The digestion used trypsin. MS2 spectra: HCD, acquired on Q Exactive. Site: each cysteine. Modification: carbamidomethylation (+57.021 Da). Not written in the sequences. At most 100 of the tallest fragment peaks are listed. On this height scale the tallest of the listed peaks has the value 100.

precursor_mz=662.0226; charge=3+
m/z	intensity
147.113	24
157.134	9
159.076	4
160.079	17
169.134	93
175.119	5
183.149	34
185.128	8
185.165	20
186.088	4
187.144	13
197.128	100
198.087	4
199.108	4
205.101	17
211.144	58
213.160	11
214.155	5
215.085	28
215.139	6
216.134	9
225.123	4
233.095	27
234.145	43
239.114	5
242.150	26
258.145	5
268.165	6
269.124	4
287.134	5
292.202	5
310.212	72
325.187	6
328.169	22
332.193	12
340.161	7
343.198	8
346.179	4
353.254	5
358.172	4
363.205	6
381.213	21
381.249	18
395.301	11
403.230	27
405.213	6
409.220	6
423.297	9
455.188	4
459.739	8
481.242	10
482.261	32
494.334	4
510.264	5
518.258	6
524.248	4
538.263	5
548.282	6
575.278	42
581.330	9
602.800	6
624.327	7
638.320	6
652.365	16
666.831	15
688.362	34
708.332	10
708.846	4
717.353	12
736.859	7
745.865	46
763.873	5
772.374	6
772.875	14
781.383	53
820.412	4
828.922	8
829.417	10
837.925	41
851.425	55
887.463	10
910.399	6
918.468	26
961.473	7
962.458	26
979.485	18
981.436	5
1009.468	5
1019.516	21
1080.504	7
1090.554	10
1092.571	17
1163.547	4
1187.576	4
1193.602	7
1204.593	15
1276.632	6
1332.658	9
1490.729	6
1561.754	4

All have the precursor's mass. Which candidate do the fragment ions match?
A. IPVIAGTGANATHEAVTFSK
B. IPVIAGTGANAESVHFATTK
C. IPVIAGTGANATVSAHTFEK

It's A: IPVIAGTGANATHEAVTFSK. For the b and y ions, the match counts are 27 for A, 20 for B and 22 for C.

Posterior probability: 99%
Fragment annotation: 147.113 y1, 157.134 IA-CO internal, 159.076 GT internal, 169.134 PV-CO internal, 183.149 a2, 185.128 IA internal, 185.165 VI-CO internal, 186.088 AN internal, 197.128 PV internal, 211.144 b2, 213.160 VI internal, 216.134 y2-H2O, 234.145 y2, 239.114 TH internal, 242.150 IAG internal, 269.124 NAT-H2O internal, 287.134 NAT internal, 292.202 b3-H2O, 310.212 b3, 343.198 IAGT internal, 358.172 ANAT internal, 363.205 y3-H2O, 381.213 y3, 381.249 PVIA internal, 395.301 a4, 423.297 b4, 459.739 y8++, 482.261 y4, 494.334 b5, 510.264 y9++, 581.330 y5, 602.800 y11++, 624.327 y19+++, 638.320 y12++, 652.365 y6, 666.831 y13++, 708.846 y14-NH3++, 717.353 y14++, 736.859 y15-H2O++, 745.865 y15++, 772.374 y16-H2O++, 772.875 y16-NH3++, 781.383 y16++, 828.922 y17-H2O++, 829.417 y17-NH3++, 837.925 y17++, 887.463 y18++, 918.468 y8, 1019.516 y9, 1090.554 y10, 1187.576 y11-NH3, 1204.593 y11, 1332.658 y13, 1490.729 y15, 1561.754 y16
Probably co-isolated: MTIQYLGDAGQK/2 at m/z 662.83, with 233.095 b2, 332.193 y3, 346.179 b3, 403.230 y4, 518.258 y5, 575.278 y6, 688.362 y7, 851.425 y8, 979.485 y9, 1092.571 y10